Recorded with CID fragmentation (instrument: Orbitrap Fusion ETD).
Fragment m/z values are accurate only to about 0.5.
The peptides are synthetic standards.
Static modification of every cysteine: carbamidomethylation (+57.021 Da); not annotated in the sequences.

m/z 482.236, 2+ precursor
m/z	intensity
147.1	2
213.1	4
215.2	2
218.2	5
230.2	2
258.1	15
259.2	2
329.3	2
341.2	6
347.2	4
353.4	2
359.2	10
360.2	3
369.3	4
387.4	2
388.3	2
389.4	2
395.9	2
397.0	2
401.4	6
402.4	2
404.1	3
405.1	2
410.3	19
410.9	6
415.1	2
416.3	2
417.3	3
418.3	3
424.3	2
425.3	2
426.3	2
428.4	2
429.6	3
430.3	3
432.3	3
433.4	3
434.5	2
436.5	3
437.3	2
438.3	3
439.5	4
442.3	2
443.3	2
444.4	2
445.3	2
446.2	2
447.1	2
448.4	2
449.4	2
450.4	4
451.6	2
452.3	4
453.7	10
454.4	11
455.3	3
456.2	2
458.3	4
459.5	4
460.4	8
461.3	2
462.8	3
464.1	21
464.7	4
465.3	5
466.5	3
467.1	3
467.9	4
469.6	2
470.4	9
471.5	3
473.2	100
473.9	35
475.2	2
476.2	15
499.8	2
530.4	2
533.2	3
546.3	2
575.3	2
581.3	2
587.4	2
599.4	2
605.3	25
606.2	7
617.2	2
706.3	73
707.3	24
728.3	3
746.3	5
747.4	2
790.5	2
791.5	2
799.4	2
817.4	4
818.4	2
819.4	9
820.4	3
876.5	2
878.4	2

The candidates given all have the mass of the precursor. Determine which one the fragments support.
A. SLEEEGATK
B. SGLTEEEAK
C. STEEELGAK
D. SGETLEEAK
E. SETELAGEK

B
A count of matched b and y ions gives 5 for A, 16 for B, 9 for C, 11 for D and 8 for E.

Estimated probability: 99%
Matched peaks: 473.2 parent-H2O++; 706.3 y(6)+; 605.3 y(5)+; 707.3 y(6)+ isotope; 410.3 y(7)++; 258.1 b(3)+; 476.2 y(4)+; 359.2 b(4)+; 819.4 y(7)+; 606.2 y(5)+ isotope; 341.2 b(4)-H2O+; 746.3 b(7)+; 218.2 y(2)+; 817.4 b(8)+; 458.3 y(4)-H2O+; 347.2 y(3)+; 728.3 b(7)-H2O+; 360.2 b(4)+ isotope; 820.4 y(7)+ isotope; 799.4 b(8)-H2O+; 617.2 b(6)+; 876.5 y(8)+; 599.4 b(6)-H2O+; 818.4 b(8)+ isotope; 747.4 b(7)+ isotope